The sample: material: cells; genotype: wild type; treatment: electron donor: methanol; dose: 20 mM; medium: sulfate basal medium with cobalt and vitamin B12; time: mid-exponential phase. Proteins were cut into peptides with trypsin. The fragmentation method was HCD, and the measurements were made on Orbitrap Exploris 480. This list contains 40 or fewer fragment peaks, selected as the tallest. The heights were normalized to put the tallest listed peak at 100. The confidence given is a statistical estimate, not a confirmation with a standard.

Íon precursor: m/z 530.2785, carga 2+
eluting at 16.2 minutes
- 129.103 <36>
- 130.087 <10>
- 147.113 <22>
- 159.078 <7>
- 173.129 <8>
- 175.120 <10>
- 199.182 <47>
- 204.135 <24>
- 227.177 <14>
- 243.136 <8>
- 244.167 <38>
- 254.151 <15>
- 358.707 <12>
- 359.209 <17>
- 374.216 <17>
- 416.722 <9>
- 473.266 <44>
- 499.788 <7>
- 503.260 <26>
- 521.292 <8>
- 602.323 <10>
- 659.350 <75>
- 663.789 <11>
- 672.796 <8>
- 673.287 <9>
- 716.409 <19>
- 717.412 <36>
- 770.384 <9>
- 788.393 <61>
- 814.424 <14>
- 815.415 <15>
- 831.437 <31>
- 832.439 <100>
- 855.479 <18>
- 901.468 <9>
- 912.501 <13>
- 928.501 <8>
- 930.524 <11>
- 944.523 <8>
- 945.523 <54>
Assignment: ASIEGVEGAAR
Assignment confidence: high
Next best: nothing close
Calculated mass: 1058.5356 Da
Cleavages seen: 7 of 10
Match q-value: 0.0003
Observed mass: 1058.542 Da
Peak annotations: y1 at 175.120, y4 at 374.216, y5 at 503.260, y6 at 602.323, y7 at 659.350, y8 at 788.393, b2 at 159.078, y8-18 at 770.384, b3-18 at 254.151, a3 at 244.167